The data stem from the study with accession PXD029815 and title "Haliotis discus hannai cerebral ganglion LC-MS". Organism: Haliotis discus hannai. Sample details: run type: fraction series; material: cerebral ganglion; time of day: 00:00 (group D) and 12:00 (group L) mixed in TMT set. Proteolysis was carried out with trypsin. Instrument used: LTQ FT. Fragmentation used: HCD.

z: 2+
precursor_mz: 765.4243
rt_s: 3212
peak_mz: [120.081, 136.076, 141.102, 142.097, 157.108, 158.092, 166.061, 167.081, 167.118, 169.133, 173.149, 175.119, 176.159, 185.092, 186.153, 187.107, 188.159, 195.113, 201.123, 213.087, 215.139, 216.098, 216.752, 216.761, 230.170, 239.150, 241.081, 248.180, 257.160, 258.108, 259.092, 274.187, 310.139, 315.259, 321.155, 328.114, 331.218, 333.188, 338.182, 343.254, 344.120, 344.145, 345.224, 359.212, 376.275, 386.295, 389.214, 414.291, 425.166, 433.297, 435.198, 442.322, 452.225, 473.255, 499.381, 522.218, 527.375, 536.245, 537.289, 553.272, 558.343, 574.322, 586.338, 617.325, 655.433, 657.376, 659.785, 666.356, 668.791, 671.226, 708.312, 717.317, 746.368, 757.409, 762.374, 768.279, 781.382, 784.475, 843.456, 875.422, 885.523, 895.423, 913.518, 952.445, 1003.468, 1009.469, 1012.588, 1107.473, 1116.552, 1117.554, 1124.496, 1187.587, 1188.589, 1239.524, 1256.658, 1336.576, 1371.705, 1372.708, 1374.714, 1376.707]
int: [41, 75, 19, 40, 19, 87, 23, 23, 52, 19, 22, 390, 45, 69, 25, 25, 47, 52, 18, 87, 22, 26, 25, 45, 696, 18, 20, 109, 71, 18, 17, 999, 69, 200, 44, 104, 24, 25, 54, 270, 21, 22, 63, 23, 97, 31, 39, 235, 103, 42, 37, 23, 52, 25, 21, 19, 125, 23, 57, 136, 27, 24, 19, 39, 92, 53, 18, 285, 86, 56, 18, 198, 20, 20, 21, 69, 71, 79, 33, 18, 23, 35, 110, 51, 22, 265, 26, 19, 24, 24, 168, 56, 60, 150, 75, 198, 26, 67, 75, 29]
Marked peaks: 175.12 is y1 +R | 274.19 is y2 +V | 389.21 is y3 +D | 617.33 is y5 +VE | 746.37 is y6 +E | 1003.47 is y8 +QQ(deam) | 1116.55 is y9 +L | 1187.59 is y10 +A | 343.25 is b1 +(tmt)-I | 414.29 is b2 +A | 527.38 is b3 +L | 655.43 is b4 +Q | 784.48 is b5 +Q(deam) | 913.52 is b6 +E | 1012.59 is b7 +V | 1256.66 is b9 +ED | 157.11 is y1-H2O | 158.09 is y1-NH3 | 257.16 is y2-NH3 | 315.26 is a1 | 386.30 is a2 | 499.38 is a3 | 885.52 is a6 | 344.15 is internal VED | 230.17 is intact tag | 1117.55 is y9 isotope | 1188.59 is y10 isotope
Candidates:
1. (tmt)-IALQQ(deam)EVEDVR | 99%
PTMs: a TMT 6/10/11-plex tag on the N-terminus and deamidation on Q5; Monoisotopic mass: 1528.8300 Da; Intensity explained: 48%; Bonds covered: 10 of 10; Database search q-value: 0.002; Measured neutral mass: 1528.834 Da; Stretches of unproven order: none